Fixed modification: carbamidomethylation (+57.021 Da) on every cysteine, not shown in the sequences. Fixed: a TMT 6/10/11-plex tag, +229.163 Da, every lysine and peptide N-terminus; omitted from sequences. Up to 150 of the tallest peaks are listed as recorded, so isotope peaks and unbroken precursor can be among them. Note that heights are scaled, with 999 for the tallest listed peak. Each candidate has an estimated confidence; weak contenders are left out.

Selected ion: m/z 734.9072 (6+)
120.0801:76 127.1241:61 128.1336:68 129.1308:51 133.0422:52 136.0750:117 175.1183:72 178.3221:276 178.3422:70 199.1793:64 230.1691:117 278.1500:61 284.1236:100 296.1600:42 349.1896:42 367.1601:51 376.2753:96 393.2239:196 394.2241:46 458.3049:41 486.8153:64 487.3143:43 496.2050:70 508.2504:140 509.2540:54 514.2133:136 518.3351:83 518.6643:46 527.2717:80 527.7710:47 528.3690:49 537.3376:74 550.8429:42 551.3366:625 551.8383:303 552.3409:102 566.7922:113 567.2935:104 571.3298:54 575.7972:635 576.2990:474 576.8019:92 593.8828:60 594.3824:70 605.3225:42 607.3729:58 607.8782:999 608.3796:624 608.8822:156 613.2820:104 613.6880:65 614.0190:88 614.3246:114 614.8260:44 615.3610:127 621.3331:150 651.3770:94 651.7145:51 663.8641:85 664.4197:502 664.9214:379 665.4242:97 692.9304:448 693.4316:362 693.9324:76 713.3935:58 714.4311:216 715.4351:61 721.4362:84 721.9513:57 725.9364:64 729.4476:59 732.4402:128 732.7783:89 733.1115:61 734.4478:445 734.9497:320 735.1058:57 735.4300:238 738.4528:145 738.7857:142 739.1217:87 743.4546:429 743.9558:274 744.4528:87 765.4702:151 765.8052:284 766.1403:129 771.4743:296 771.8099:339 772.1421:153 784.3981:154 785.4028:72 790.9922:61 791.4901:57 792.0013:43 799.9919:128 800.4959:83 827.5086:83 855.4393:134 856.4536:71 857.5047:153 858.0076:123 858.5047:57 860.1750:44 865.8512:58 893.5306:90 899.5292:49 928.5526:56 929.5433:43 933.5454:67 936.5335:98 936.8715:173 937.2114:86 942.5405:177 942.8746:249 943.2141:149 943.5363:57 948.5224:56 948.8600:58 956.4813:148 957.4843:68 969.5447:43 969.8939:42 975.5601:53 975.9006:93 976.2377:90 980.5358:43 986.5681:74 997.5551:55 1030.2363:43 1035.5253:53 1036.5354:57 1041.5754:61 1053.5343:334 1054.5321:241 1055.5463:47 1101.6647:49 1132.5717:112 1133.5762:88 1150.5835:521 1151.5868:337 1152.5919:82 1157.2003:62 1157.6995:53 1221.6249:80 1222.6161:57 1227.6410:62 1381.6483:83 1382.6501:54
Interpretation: KQSLGELIGTLN(deam)AAKVPADTEVVCAPPTAYIDFAR (confident, 98%)
Modified residues: deamidation on N12 | Monoisotopic mass: 4403.4019 Da | Error: -0.5 ppm | Explained intensity: 72% | Protein: Triosephosphate isomerase (TPI1, P60174) | Species: Homo sapiens
Ions assigned:
607.8782 → b(7)^2
575.7972 → y(10)^2
551.3366 → b(6)^2
608.3796 → b(7)^2 M+1
1150.5835 → y(10)
664.4197 → b(8)^2
576.2990 → y(10)^2 M+1
692.9304 → b(9)^2
743.4546 → b(10)^2
664.9214 → b(8)^2 M+1
693.4316 → b(9)^2 M+1
771.8099 → b(16)^3 M+1
1151.5868 → y(10) M+1
1053.5343 → y(9)
551.8383 → b(6)^2 M+1
771.4743 → b(16)^3
743.9558 → b(10)^2 M+1
942.8746 → b(21)^3 M+1
1054.5321 → y(9) M+1
393.2239 → y(3)
942.5405 → b(21)^3
608.8822 → b(7)^2 M+2
784.3981 → y(6)
772.1421 → b(16)^3 M+2
857.5047 → b(12)^2
621.3331 → y(5)
943.2141 → b(21)^3 M+2
956.4813 → y(8)
738.4528 → b(15)^3
738.7857 → b(15)^3 M+1
508.2504 → y(4)
514.2133 → internal-PADTE
855.4393 → y(7)
799.9919 → b(11)^2
615.3610 → internal-N(deam)AAK
858.0076 → b(12)^2 M+1
136.0750 → imm Y
230.1691 → cleaved tag
566.7922 → y(10)-H2O^2
1132.5717 → y(10)-H2O
567.2935 → y(10)-H2O^2 M+1
613.2820 → internal-PADTEV
552.3409 → b(6)^2 M+2
284.1236 → internal-PAD
665.4242 → b(8)^2 M+2
975.9006 → b(22)^3 M+1
576.8019 → y(10)^2 M+2
976.2377 → b(22)^3 M+2
1133.5762 → y(10)-H2O M+1
739.1217 → b(15)^3 M+2
744.4528 → b(10)^2 M+2
1381.6483 → y(12)
827.5086 → b(18)^3
800.4959 → b(11)^2 M+1
1152.5919 → y(10) M+2
1221.6249 → y(11)
527.2717 → y(9)^2
120.0801 → imm F
693.9324 → b(9)^2 M+2
785.4028 → y(6) M+1
175.1183 → y(1)
128.1336 → reporter ion
957.4843 → y(8) M+1
486.8153 → b(5)^2
278.1500 → internal-PPT-H2O
127.1241 → reporter ion
790.9922 → b(11)-H2O^2
865.8512 → b(19)^3
858.5047 → b(12)^2 M+2
791.4901 → b(11)-H2O^2 M+1
1036.5354 → y(9)-H2O M+1
928.5526 → b(14)^2
1382.6501 → y(12) M+1
509.2540 → y(4) M+1
1035.5253 → y(9)-H2O
975.5601 → b(22)^3
133.0422 → imm C(cam)
129.1308 → reporter ion
899.5292 → b(20)^3
528.3690 → internal-AKV
1101.6647 → b(6)
527.7710 → y(9)^2 M+1
394.2241 → y(3) M+1
487.3143 → b(5)^2 M+1
296.1600 → internal-PPT
458.3049 → b(4)^2

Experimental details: Biological source: Homo sapiens. Recorded for this sample: material: cultured cells. Proteins were subjected to digestion with trypsin. Fragmentation was carried out by HCD, with Orbitrap Fusion Lumos as the instrument.